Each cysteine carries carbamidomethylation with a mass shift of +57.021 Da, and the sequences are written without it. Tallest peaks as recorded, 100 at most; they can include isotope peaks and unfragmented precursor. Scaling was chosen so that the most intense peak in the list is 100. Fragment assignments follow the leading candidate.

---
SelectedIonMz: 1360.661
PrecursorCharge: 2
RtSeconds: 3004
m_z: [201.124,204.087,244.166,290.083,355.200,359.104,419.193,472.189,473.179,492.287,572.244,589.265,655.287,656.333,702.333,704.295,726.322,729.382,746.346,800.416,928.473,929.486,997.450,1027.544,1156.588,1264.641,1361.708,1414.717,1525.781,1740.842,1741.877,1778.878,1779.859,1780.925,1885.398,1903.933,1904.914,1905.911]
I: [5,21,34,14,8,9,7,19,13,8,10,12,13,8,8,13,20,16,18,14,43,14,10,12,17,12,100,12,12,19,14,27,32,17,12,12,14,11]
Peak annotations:
* 244.166 = y2
* 729.382 = y7
* 800.416 = y8
* 928.473 = y10
* 1027.544 = y11
* 1156.588 = y12
* 1525.781 = y15
* 1903.933 = y18
* 290.083 = b2
* 589.265 = b5
* 704.295 = b6
* 355.200 = y3-18
* 359.104 = b3-18
* 472.189 = b4-18
* 201.124 = int SL
Putative IDs:
1. CESLVDIYSQLQQEVGAAGGELEPK (prob. 99%)
Modified residues: only the fixed ones; Molecular formula: C116H186N30O43S; Theoretical neutral mass: 2719.3011 Da; Intensity explained: 36%; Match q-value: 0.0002; Protein's organism: Sus scrofa; Precursor neutral mass: 2719.307 Da; Order not fixed by the main ion series: C1-E2, S3-V5, Y8-Q10, L11-Q13, G16-A17, G19-E23, P24-K25

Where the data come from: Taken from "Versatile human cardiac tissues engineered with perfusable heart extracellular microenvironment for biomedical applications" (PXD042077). The sample was sourced from Sus scrofa domesticus. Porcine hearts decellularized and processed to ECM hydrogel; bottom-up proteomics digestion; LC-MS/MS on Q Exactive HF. The proteins were cleaved with trypsin. Which instrument and fragmentation? Q Exactive HF and HCD.